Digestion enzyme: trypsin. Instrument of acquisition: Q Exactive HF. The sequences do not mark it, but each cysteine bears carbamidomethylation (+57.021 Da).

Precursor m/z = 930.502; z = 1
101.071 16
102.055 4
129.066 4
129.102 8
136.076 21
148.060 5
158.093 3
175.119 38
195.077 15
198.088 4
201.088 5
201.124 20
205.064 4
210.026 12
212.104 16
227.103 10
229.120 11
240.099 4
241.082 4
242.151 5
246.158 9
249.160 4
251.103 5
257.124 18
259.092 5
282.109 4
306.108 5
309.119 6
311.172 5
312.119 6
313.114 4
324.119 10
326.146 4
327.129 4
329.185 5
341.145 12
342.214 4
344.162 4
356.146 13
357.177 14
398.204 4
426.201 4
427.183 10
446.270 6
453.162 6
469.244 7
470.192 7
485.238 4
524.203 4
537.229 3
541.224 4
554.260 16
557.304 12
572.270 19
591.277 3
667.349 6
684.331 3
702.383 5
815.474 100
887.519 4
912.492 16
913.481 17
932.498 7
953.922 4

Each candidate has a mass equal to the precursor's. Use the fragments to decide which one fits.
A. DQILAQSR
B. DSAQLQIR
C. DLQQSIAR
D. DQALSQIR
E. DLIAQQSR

C fits best. b and y ions that find a matching peak: 3 for A, 2 for B, 9 for C, 2 for D and 4 for E.

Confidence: 0.99
Annotation:
101.071: Q immonium
175.119: y1
201.124: a2
229.120: b2
242.151: int LQ
246.158: y2
257.124: int QQ
329.185: a3
357.177: b3
446.270: y4
485.238: b4
554.260: b5-18
557.304: y5-17
572.270: b5
667.349: b6-18
702.383: y6
815.474: y7
912.492: p-18
913.481: p-17